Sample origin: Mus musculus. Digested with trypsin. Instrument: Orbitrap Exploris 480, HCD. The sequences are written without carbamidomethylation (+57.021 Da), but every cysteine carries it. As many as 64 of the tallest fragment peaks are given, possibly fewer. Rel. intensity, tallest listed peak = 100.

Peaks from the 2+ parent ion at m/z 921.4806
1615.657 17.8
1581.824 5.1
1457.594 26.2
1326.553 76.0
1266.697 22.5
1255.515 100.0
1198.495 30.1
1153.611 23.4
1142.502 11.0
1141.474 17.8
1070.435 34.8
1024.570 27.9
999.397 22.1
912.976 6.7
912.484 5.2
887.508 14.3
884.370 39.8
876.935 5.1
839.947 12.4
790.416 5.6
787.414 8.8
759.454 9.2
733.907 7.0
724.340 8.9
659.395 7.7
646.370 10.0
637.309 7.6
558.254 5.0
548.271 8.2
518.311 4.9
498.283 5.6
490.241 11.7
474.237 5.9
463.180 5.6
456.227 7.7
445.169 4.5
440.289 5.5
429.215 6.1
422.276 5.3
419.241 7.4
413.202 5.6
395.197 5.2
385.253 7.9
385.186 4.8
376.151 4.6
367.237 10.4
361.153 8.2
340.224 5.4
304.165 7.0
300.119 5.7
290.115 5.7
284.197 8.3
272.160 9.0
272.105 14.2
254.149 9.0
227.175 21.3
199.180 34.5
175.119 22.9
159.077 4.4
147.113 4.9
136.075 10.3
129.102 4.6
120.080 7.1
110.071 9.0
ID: YPDSILEHQIQVRPF
Estimated confidence: 0.99
Chemical formula: C85H128N22O24
Share of listed intensity explained: 25%
Bond coverage: 13 of 14
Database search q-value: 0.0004
From protein: DNA replication licensing factor MCM4 (Mcm4, P49717)
Organism: Mus musculus
Neutral mass: 1840.947 Da
Peptide ends: one end was not made by the enzyme
Order taken from the database: P14-F15
Peak annotations:
1615.657 17.8 = ?
1581.824 5.1 = y13
1457.594 26.2 = ?
1326.553 76.0 = ?
1266.697 22.5 = y10
1255.515 100.0 = ?
1198.495 30.1 = ?
1153.611 23.4 = y9
1142.502 11.0 = ?
1141.474 17.8 = ?
1070.435 34.8 = ?
1024.570 27.9 = y8
999.397 22.1 = ?
912.976 6.7 = prec-NH3++
912.484 5.2 = prec-H2O++
887.508 14.3 = y7
884.370 39.8 = ?
876.935 5.1 = ?
839.947 12.4 = y14++
790.416 5.6 = b13++
787.414 8.8 = ?
759.454 9.2 = y6
733.907 7.0 = y12++
724.340 8.9 = ?
659.395 7.7 = ?
646.370 10.0 = y5
637.309 7.6 = ?
558.254 5.0 = b5-H2O
548.271 8.2 = ?
518.311 4.9 = y4
498.283 5.6 = ?
490.241 11.7 = ?
474.237 5.9 = ?
463.180 5.6 = b4
456.227 7.7 = ?
445.169 4.5 = b4-H2O
440.289 5.5 = ?
429.215 6.1 = ?
422.276 5.3 = ?
419.241 7.4 = y3
413.202 5.6 = internal-PDSI
395.197 5.2 = ?
385.253 7.9 = ?
385.186 4.8 = ?
376.151 4.6 = b3
367.237 10.4 = ?
361.153 8.2 = ?
340.224 5.4 = ?
304.165 7.0 = ?
300.119 5.7 = internal-PDS
290.115 5.7 = ?
284.197 8.3 = ?
272.160 9.0 = ?
272.105 14.2 = ?
254.149 9.0 = ?
227.175 21.3 = ?
199.180 34.5 = ?
175.119 22.9 = ?
159.077 4.4 = ?
147.113 4.9 = ?
136.075 10.3 = Y immonium
129.102 4.6 = ?
120.080 7.1 = F immonium
110.071 9.0 = H immonium